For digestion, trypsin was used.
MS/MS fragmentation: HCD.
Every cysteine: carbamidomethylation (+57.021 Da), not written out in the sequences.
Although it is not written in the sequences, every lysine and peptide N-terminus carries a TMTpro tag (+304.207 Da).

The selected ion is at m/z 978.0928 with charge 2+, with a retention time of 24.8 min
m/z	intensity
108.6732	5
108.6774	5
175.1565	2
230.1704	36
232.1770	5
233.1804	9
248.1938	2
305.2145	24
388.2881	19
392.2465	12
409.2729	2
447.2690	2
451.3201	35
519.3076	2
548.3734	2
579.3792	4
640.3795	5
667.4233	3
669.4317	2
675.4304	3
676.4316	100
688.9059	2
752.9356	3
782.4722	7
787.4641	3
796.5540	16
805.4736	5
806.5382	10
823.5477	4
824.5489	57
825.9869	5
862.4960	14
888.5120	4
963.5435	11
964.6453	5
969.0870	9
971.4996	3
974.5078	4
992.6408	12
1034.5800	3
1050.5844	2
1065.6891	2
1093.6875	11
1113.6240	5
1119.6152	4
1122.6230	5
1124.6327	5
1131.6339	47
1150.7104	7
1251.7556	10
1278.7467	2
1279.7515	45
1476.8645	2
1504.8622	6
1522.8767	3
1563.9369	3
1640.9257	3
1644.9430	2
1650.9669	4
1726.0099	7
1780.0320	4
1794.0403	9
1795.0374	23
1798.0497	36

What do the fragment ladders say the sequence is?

The uncharged mass of the precursor at m/z 978.0928 (2+) is 1954.171 Da.

In the y series, reading runs from the C-terminus and begins at water plus a proton (19.018):
y1 451.3201: +432.3023 = K(+304.21)
y2 579.3792: +128.0591 = Q
y3 676.4316: +97.0524 = P
y4 805.4736: +129.0420 = E
y5 862.4960: +57.0224 = G
y6 963.5435: +101.0475 = T
y7 1034.5800: +71.0365 = A
y8 1131.6339: +97.0539 = P
y9 1563.9369: +432.3030 = K(+304.21)
How far from the last y ion to MH+? 391.24 = S with the terminal +304.21

The b series goes from the N-terminus, and its starting value is a proton (1.007):
b1 392.2465: +391.2392 = S with the terminal +304.21
b2 824.5489: +432.3024 = K(+304.21)
b4 992.6408: +168.0919 = a gap (could be A + P, in either order)
b5 1093.6875: +101.0467 = T
b6 1150.7104: +57.0229 = G
b7 1279.7515: +129.0411 = E
b9 1504.8622: +225.1107 = a gap (could be P + Q, in either order)
Step from the last b ion to MH+ less water: 432.31 = K(+304.21)

Assigned peptide SKPATGEPQK, theoretical mass 1954.167 Da.

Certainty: 99%
Interpreted peaks:
305.2145 whole tag
392.2465 b1+
451.3201 y1+
579.3792 y2+
640.3795 b7++
676.4316 y3+
688.9059 b8++
752.9356 b9++
782.4722 y9++
787.4641 y4-H2O+
796.5540 a2+
805.4736 y4+
806.5382 b2-H2O+
824.5489 b2+
862.4960 y5+
963.5435 y6+
964.6453 a4+
969.0870 parent-H2O++
992.6408 b4+
1034.5800 y7+
1065.6891 a5+
1093.6875 b5+
1113.6240 y8-H2O+
1131.6339 y8+
1150.7104 b6+
1251.7556 a7+
1279.7515 b7+
1476.8645 a9+
1504.8622 b9+
1563.9369 y9+